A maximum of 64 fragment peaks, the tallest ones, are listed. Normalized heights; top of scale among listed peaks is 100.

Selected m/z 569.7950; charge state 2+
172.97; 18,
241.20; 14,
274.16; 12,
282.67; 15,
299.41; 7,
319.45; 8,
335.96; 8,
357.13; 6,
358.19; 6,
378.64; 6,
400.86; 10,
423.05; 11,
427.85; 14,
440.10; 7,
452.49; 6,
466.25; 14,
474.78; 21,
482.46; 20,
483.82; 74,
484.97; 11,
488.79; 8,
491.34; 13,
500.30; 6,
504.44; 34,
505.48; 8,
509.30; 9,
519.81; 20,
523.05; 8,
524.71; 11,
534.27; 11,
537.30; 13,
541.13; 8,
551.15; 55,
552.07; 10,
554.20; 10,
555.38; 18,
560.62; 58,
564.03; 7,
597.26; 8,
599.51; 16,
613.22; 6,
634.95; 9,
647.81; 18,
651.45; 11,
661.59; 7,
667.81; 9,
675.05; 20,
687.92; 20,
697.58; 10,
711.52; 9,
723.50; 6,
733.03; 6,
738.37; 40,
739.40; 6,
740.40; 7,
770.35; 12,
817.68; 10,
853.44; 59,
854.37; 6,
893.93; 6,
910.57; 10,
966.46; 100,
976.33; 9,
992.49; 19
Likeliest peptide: TAIDSM(+15.99)PFLK, firm
Mods: oxidation on M6
Chemical formula: C51H83N11O16S
Mass error: +1.3 ppm
Share of listed intensity explained: 42%
Bonds covered: 6 of 9
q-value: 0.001
Observed mass: 1137.575 Da
Stretches of unproven order: T1-A2, P7-L9
Peak annotations: {"504.44": "y(4)", "651.45": "y(5)", "738.37": "y(6)", "853.44": "y(7)", "966.46": "y(8)", "483.82": "y(8)²⁺", "172.97": "b(2)", "992.49": "b(9)", "560.62": "parent-H2O²⁺", "505.48": "y(4) 13C", "739.40": "y(6) 13C", "854.37": "y(7) 13C"}

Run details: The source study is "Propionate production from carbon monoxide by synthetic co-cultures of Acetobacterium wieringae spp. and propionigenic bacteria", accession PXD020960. Species listed for the study: Acetobacterium wieringae and Anaerotignum neopropionicum DSM 3847. Cell pellets lysed in SDS buffer with sonication; 60 µg protein run shortly on SDS-PAGE, lane cut into four slices, reduced, alkylated, in-gel trypsin digested, C18 cleanup; nanoLC C18 reversed phase, LTQ-Orbitrap XL positive mode, data-dependent CID MS/MS, label-free quantitation. The sample: strain: Acetobacterium wieringae strain JM + Anaerotignum neopropionicum DSM 3847; material: cell pellet; treatment: carbon monoxide with 20 mM acetate; medium: basal medium with 1 mM formate, 0.1 g/L yeast extract, 20 mM acetate, CO/N2/CO2 (50:30:20) headspace; time: day 4; extract: SDS lysate, in-gel trypsin digest; fraction: gel slice 1. Protein cleavage by trypsin. The experiment used CID for fragmentation. Low-resolution MS/MS; allow 0.5 m/z on fragment masses.